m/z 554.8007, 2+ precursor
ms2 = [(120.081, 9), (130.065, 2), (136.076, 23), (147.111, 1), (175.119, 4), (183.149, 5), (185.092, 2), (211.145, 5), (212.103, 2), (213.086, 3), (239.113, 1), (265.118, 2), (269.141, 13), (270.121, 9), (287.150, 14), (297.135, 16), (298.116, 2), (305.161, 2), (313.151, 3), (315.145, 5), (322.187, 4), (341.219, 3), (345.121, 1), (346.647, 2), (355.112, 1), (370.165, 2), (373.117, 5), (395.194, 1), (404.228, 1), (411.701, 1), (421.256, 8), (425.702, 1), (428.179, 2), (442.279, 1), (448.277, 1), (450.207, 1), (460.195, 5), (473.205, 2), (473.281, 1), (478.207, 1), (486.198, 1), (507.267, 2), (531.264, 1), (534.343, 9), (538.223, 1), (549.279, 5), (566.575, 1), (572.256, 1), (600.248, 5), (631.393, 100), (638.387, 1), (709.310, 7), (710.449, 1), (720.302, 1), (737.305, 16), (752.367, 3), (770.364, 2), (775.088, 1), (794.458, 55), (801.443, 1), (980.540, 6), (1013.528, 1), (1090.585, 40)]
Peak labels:
y1	175.119
y2	322.187
y3	421.256
y4	534.343
y5	631.393
y6	794.458
y7	980.540
b2	315.145
b3	478.207
y2-NH3	305.161
y3-NH3	404.228
b2-H2O	297.135
b2-NH3	298.116
b3-H2O	460.195
a2	287.150
int. PI-CO	183.149
int. PI	211.145
imm(F)	120.081
imm(Y)	136.076
Putative peptide: QWYPIVFR
Confidence: high
Molecular formula: C56H77N13O11 | Calculated mass: 1107.5866 Da | Intensity explained: 63% | Neutral mass: 1107.587 Da | Residues the ladder does not order: none

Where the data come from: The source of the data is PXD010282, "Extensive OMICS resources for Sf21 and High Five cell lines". Species in the dataset: Spodoptera frugiperda and Trichoplusia ni. Sample conditions: strain: High Five; material: cells; extract: tryptic peptides, high pH reversed-phase prefractionated; method: MaxQuant Andromeda peak list, HCD FTMS. The protease here was trypsin. Charge deconvolution was applied to those fragments whose charge was readable.